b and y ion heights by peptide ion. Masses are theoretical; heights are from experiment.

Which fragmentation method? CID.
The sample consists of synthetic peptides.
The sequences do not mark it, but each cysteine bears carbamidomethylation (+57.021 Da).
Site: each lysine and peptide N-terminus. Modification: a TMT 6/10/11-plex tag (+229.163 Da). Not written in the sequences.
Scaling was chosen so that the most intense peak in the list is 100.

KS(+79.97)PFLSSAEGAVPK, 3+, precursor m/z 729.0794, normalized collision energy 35
294.218 2 b1++
376.276 19 y1+
377.717 14 b2++
450.771 2 y7++
473.328 100 y2+
499.777 14 b4++
556.320 24 b5++
572.397 14 y3+
587.428 4 b1+
594.345 7 y10++
599.836 3 b6++
643.434 9 y4+
678.870 14 b8++
700.456 42 y5+
716.406 4 y12++
743.391 17 b9++
754.426 1 b2+
771.902 7 b10++
799.905 4 y13++
807.421 61 b11++
829.498 10 y6+
856.955 92 b12++
900.535 8 y7+
905.481 1 b13++
987.567 8 y8+
998.548 4 b4+
1074.599 13 y9+
1111.632 2 b5+
1187.683 3 y10+
1431.804 6 y12+

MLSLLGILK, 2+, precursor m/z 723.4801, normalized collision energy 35
361.211 29 b1+
376.276 40 y1+
474.295 28 b2+
489.360 54 y2+
543.378 5 y8++
561.327 33 b3+
602.444 17 y3+
659.465 100 y4+
674.411 49 b4+
772.549 47 y5+
787.495 63 b5+
844.516 34 b6+
885.633 21 y6+
957.600 41 b7+
972.665 38 y7+
1070.684 24 b8+
1085.750 25 y8+

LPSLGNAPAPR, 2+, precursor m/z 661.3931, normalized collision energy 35
343.209 34 y3+
440.262 5 y4+
511.299 2 y5+
527.339 2 b3+
625.342 2 y6+
640.423 4 b4+
682.363 5 y7+
795.447 2 y8+
811.488 3 b6+
882.479 8 y9+
979.577 100 b8+
1050.615 5 b9+